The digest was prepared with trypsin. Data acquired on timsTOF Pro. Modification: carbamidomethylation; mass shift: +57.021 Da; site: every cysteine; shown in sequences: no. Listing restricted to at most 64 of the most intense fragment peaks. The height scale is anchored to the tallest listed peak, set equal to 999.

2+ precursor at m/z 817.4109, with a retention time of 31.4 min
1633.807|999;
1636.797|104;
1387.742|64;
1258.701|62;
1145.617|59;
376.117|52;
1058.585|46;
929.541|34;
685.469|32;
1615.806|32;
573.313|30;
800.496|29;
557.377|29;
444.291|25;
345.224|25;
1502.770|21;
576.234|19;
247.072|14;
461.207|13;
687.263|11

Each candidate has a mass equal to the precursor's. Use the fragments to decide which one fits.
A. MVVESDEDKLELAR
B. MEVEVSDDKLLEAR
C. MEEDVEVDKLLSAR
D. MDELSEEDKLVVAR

Answer: D

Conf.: firm
Ion assignments: 247.072 [b2]; 345.224 [y3]; 376.117 [b3]; 444.291 [y4]; 557.377 [y5]; 573.313 [y10 2+]; 576.234 [b5]; 685.469 [y6]; 687.263 [b6-H2O]; 800.496 [y7]; 929.541 [y8]; 1058.585 [y9]; 1145.617 [y10]; 1258.701 [y11]; 1387.742 [y12]; 1502.770 [y13]; 1633.807 [parent]